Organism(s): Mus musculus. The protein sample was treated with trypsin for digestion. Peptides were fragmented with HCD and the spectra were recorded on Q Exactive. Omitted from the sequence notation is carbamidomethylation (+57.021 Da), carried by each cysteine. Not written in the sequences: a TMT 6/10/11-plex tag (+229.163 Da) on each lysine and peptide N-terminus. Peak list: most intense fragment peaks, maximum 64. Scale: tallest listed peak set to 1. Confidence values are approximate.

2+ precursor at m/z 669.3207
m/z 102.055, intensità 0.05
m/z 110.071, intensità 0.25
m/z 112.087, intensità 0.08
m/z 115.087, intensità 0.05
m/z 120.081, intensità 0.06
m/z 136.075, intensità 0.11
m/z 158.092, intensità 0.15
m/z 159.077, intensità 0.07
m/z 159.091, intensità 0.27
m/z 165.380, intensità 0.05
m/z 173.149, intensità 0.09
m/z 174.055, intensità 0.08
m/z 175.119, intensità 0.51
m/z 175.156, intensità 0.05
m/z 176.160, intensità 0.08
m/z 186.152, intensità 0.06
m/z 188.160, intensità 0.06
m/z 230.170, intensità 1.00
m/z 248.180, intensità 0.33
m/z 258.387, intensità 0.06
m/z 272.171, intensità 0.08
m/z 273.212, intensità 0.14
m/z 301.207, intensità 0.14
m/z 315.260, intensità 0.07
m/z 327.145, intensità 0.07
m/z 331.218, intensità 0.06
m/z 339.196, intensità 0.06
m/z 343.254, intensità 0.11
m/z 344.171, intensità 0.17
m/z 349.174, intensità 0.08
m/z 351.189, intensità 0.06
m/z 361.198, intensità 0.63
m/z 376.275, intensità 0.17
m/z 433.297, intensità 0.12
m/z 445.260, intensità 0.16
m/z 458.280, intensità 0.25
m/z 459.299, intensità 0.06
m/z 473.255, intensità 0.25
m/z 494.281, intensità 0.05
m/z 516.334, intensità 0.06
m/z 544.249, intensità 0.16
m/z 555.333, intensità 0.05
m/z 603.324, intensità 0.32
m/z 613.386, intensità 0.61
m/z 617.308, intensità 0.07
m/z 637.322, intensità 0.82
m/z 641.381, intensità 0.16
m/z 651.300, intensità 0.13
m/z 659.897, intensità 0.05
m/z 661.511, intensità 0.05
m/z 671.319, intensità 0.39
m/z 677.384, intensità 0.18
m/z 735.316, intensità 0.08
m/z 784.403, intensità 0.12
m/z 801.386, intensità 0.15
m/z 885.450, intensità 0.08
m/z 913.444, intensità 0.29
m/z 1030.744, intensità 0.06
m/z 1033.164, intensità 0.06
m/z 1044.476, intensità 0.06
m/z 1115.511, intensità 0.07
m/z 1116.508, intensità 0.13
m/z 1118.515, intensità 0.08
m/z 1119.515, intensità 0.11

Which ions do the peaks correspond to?
- y1 +R, 175.12
- y2 +W, 361.20
- y4 +LE, 603.32
- b1 +A, 301.21
- b3 +GD, 473.26
- b5 +M(+15.99)D, 735.32
- y1-NH3, 158.09
- y2-NH3, 344.17
- y6-CH4SO, 801.39
- b5-CH4SO, 671.32
- b6-CH4SO, 784.40
- b7-CH4SO, 913.44
- a1, 273.21
- a3, 445.26
- precursor-CH4SO^2+, 637.32
- Imm-E, 102.06
- Imm-R-NH3, 112.09
- Imm-W, 159.09
- intact tag, 230.17

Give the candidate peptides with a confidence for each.
AGDM(+15.99)DLEWR (prob. 99%)

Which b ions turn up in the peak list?
b1, b3 and b5.

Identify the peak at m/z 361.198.
Peak at m/z 361.198, assigned y2: the last 2 residues (WR), charge 1+.

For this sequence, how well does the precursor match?
Theoretical m/z 669.3215; mass error -1.2 ppm.

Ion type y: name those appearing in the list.
y1, y2 and y4.